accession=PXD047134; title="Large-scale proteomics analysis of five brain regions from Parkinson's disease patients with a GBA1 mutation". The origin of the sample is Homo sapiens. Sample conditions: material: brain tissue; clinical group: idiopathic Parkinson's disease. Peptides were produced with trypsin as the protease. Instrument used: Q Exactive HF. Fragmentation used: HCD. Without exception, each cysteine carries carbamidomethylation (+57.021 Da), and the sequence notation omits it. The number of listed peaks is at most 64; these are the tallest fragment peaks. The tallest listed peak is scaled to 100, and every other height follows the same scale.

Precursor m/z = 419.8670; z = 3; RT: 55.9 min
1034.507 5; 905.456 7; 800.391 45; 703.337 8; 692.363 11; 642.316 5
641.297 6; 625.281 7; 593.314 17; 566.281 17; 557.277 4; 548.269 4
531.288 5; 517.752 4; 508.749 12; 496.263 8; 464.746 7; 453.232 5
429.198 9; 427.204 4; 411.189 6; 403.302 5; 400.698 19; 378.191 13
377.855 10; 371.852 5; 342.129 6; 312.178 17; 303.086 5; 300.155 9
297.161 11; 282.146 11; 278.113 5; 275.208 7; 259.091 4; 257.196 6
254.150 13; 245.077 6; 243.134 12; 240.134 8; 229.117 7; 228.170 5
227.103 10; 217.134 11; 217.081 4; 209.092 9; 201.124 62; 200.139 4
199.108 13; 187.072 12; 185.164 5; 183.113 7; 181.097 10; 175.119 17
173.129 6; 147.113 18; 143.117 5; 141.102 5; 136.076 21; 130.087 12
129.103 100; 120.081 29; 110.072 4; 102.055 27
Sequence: EPYNIDVDHR
Confidence: 99%
PTMs: none
Molecular formula: C54H80N16O19
Intensity explained: 17%
Backbone bonds with an ion: 5 of 9
Protein: Contactin-associated protein-like 2 (CNTNAP2, Q9UHC6)
Organism: Homo sapiens
Order not fixed by the main ion series: E1-P2, Y3-I5, D6-V7
Peak annotations:
1034.507 5 (unassigned); 905.456 7 (unassigned); 800.391 45 (unassigned); 703.337 8 (unassigned); 692.363 11 (unassigned); 642.316 5 (unassigned)
641.297 6 (y5); 625.281 7 (unassigned); 593.314 17 (unassigned); 566.281 17 (unassigned); 557.277 4 (unassigned); 548.269 4 (unassigned)
531.288 5 (unassigned); 517.752 4 (unassigned); 508.749 12 (unassigned); 496.263 8 (unassigned); 464.746 7 (unassigned); 453.232 5 (unassigned)
429.198 9 (unassigned); 427.204 4 (y3); 411.189 6 (unassigned); 403.302 5 (unassigned); 400.698 19 (unassigned); 378.191 13 (unassigned)
377.855 10 (unassigned); 371.852 5 (unassigned); 342.129 6 (unassigned); 312.178 17 (y2); 303.086 5 (unassigned); 300.155 9 (unassigned)
297.161 11 (unassigned); 282.146 11 (unassigned); 278.113 5 (unassigned); 275.208 7 (unassigned); 259.091 4 (unassigned); 257.196 6 (unassigned)
254.150 13 (unassigned); 245.077 6 (unassigned); 243.134 12 (unassigned); 240.134 8 (unassigned); 229.117 7 (unassigned); 228.170 5 (unassigned)
227.103 10 (b2); 217.134 11 (unassigned); 217.081 4 (unassigned); 209.092 9 (b2-H2O); 201.124 62 (unassigned); 200.139 4 (unassigned)
199.108 13 (a2); 187.072 12 (unassigned); 185.164 5 (unassigned); 183.113 7 (unassigned); 181.097 10 (unassigned); 175.119 17 (y1)
173.129 6 (unassigned); 147.113 18 (unassigned); 143.117 5 (unassigned); 141.102 5 (unassigned); 136.076 21 (Imm-Y); 130.087 12 (unassigned)
129.103 100 (unassigned); 120.081 29 (unassigned); 110.072 4 (Imm-H); 102.055 27 (a1)